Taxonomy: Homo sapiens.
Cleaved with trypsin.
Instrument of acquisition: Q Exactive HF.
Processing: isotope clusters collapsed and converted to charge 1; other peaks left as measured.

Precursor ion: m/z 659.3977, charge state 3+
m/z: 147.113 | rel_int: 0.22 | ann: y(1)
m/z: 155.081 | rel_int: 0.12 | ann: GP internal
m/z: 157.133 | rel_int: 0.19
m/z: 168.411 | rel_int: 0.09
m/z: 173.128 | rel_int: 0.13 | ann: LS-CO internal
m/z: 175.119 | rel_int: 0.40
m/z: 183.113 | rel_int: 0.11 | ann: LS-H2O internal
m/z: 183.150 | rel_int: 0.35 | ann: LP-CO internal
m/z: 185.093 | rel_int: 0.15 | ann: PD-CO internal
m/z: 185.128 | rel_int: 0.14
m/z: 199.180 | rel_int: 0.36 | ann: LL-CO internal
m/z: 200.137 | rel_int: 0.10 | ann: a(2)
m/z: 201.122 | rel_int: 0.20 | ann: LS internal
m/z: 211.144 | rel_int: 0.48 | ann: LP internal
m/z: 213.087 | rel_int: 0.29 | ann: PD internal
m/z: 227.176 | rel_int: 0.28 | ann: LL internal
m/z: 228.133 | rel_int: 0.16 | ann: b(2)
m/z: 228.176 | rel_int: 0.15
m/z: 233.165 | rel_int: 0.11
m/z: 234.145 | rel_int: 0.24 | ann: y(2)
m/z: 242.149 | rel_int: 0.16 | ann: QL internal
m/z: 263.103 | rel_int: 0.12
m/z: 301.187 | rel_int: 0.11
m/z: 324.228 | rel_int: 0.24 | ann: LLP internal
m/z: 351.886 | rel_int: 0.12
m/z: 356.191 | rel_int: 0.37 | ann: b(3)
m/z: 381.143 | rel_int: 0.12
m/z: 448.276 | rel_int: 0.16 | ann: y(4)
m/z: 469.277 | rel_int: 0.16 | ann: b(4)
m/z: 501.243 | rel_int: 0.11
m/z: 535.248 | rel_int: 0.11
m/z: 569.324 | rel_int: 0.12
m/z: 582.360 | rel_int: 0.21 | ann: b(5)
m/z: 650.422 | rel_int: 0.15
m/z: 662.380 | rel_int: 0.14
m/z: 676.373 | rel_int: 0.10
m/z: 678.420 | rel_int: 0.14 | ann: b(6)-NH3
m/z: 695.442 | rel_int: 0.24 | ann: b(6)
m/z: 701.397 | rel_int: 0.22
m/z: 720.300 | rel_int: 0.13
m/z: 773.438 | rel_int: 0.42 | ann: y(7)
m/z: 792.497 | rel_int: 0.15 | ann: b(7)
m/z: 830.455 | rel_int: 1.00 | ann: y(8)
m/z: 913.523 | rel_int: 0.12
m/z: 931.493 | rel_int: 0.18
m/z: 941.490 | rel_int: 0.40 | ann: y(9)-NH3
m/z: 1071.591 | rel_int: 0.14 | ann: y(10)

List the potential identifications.
LNQLLLPLLQGPDITLSK
Match probability: 0.99